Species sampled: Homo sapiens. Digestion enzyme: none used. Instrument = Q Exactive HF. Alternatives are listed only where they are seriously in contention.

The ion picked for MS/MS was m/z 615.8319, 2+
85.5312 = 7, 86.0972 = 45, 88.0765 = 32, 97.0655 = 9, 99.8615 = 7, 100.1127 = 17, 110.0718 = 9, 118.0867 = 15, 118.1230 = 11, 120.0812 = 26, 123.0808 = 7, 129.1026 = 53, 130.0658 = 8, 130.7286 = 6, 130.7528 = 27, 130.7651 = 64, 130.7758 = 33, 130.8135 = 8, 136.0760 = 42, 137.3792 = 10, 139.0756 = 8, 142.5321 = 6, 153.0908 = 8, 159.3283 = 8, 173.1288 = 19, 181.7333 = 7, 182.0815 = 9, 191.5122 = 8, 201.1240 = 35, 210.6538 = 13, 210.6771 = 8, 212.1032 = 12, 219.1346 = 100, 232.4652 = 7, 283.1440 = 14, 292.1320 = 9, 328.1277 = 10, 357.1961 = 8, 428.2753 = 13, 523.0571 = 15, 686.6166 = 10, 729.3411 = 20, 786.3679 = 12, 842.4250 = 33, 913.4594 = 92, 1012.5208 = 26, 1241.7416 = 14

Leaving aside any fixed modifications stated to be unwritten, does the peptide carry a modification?
Modifications to report: none.

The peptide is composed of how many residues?
11 residues in total.

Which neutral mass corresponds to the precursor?
Result 1229.649 Da; calc: (m/z − 1.00728) × 2.

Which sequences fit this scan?
KPMEGWIAVTV [almost certain]

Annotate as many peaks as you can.
86.0972 → L/I immonium
118.0867 → y1
201.1240 → y2-H2O
219.1346 → y2
357.1961 → b3
729.3411 → b6
842.4250 → b7
913.4594 → b8

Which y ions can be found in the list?
y1 and y2.

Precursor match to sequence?
The mass error is +1.2 ppm, as the calculated m/z is 615.8312.

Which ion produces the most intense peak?
mz=219.1346; ion=y2; description=the last 2 residues (TV), charge 1+